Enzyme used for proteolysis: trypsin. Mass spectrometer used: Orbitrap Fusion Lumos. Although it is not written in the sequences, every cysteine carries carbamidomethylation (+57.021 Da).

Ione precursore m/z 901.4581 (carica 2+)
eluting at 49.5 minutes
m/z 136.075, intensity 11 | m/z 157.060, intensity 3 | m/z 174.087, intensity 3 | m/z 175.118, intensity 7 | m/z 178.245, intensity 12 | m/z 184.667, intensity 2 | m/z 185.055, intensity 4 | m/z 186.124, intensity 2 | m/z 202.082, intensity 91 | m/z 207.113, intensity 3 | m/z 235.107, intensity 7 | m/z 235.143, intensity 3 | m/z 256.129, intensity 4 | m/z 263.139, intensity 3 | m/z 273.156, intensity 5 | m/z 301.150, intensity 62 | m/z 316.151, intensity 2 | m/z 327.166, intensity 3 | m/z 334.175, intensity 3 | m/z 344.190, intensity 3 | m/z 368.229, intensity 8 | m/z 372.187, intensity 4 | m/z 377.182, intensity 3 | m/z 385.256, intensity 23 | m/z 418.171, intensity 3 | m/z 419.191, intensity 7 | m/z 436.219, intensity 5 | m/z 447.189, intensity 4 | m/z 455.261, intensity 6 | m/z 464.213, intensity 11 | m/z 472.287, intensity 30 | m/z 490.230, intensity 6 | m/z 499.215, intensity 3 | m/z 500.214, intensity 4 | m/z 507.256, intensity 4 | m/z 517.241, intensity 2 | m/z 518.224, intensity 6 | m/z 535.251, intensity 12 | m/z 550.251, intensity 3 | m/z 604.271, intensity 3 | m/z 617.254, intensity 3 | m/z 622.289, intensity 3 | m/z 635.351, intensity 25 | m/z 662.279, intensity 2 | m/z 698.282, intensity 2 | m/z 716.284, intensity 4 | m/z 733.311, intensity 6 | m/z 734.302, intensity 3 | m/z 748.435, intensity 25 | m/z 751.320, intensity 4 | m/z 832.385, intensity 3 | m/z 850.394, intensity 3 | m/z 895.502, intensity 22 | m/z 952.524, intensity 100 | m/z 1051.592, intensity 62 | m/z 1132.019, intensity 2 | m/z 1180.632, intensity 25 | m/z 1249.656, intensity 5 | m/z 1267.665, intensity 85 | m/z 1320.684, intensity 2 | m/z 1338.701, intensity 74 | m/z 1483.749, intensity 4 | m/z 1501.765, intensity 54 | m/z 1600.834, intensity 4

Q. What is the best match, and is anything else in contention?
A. SNVYASEVGFLYSPLR (0.99)

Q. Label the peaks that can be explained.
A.
136.075: imm Y
174.087: a2
175.118: y1
185.055: b2-NH3
202.082: b2
207.113: internal-YA-CO
235.107: internal-YA
235.143: internal-VY-CO
263.139: internal-VY
273.156: a3
301.150: b3
316.151: internal-SEV
334.175: internal-VYA
368.229: y3-NH3
377.182: internal-NVY
385.256: y3
436.219: a4
447.189: b4-NH3
455.261: y4-NH3
464.213: b4
472.287: y4
507.256: a5
517.241: b5-H2O
518.224: b5-NH3
535.251: b5
604.271: b6-H2O
635.351: y5
733.311: b7-H2O
734.302: b7-NH3
748.435: y6
751.320: b7
832.385: b8-H2O
850.394: b8
895.502: y7
952.524: y8
1051.592: y9
1180.632: y10
1249.656: y11-H2O
1267.665: y11
1320.684: y12-H2O
1338.701: y12
1483.749: y13-H2O
1501.765: y13
1600.834: y14

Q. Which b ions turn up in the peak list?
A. b2, b3, b4, b5, b7 and b8.